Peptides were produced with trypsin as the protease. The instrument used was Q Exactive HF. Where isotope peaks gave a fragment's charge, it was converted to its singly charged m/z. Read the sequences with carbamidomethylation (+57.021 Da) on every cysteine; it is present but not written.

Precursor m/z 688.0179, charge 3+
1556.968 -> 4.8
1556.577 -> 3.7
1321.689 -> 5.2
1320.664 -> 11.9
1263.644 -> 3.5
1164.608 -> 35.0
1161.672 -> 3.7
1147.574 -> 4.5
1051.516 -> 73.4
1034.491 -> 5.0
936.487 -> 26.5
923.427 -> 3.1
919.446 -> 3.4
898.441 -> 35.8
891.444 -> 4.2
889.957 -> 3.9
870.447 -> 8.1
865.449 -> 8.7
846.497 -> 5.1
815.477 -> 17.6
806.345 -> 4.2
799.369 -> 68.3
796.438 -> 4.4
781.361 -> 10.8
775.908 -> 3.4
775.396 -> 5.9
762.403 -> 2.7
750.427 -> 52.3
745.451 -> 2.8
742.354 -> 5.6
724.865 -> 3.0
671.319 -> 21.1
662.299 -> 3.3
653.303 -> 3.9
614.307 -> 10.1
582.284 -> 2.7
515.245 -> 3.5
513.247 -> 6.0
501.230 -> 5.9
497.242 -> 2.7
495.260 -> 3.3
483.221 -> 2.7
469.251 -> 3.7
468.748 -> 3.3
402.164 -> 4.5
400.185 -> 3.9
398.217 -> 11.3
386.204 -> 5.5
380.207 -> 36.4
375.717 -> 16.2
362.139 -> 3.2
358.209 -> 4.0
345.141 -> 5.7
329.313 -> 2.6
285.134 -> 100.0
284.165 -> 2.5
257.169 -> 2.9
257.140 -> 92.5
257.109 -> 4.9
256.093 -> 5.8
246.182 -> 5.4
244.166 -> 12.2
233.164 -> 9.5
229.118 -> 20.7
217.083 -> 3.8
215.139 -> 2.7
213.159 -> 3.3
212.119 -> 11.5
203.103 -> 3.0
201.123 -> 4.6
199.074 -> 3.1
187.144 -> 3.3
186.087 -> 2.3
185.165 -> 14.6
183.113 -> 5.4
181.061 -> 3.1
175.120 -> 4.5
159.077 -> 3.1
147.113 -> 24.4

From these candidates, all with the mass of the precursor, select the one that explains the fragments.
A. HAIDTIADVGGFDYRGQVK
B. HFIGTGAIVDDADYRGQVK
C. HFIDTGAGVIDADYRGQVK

Answer: C, HFIDTGAGVIDADYRGQVK. Matched b and y ions per candidate: 7 for A, 10 for B and 19 for C.

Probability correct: 99%
Ion assignments: b2 = 285.134; a2 = 257.140; y9 = 1051.516; b8 = 799.369; y6 = 750.427; b3-H2O = 380.207; b9 = 898.441; y10 = 1164.608; y8 = 936.487; y1 = 147.113; b6 = 671.319; internal ID = 229.118; y6++ = 375.717; internal VI-CO = 185.165; b3 = 398.217; b8-H2O = 781.361; y7 = 865.449; a9 = 870.447; b4 = 513.247; y15++ = 775.396; internal DTGA = 345.141; b7 = 742.354; y2 = 246.182; y9-NH3 = 1034.491; internal ID-CO = 201.123; y10-NH3 = 1147.574; b6-H2O = 653.303; b8++ = 400.185; internal DT = 217.083; y8++ 13C = 469.251; y8-NH3 = 919.446; y8++ = 468.748; internal VI = 213.159; internal TG = 159.077; y14++ = 724.865; internal GQ = 186.087